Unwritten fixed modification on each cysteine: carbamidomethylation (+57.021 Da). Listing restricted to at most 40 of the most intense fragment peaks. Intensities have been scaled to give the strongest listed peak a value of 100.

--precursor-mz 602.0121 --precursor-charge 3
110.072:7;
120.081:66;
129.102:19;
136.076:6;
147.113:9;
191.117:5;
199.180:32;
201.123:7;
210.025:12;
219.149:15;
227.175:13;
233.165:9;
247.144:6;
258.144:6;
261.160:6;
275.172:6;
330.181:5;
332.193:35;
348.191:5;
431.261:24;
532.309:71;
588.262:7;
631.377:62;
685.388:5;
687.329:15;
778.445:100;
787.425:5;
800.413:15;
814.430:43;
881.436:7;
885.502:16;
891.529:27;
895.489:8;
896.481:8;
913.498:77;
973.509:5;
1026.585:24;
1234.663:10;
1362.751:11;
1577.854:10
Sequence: LLTNKDEVIFVTVGQK
Confidence in the match: 99%
Molecular formula: C82H138N20O25 | Monoisotopic mass: 1803.0142 Da | Bond coverage: 13 of 15 | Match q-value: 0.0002 | Protein match: Universal stress domain containing protein (ACA1_399900, L8GID1) | Residues: 24-39 | Neutral mass: 1803.014 Da
Fragment annotation: 147.113 -> y1 | 275.172 -> y2 | 332.193 -> y3 | 431.261 -> y4 | 532.309 -> y5 | 631.377 -> y6 | 778.445 -> y7 | 891.529 -> y8 | 1234.663 -> y11 | 1362.751 -> y12 | 1577.854 -> y14 | 227.175 -> b2 | 685.388 -> b6 | 814.430 -> b7 | 913.498 -> b8 | 1026.585 -> b9 | 129.102 -> y1-H2O | 258.144 -> y2-NH3 | 895.489 -> b8-H2O | 199.180 -> a2 | 885.502 -> a8 | 201.123 -> internal VT | 219.149 -> internal FV-CO | 233.165 -> internal IF-CO | 247.144 -> internal FV | 261.160 -> internal IF | 330.181 -> internal FVT-H2O | 348.191 -> internal FVT | 120.081 -> F immonium

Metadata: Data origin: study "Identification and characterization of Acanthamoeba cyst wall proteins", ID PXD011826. Biological source: Acanthamoeba castellanii str. Neff. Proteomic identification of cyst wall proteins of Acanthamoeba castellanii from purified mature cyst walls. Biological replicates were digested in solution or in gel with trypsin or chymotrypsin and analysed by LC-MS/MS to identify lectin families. Sample conditions: strain: Neff; material: purified mature cyst walls. Peptides were generated by digestion with trypsin.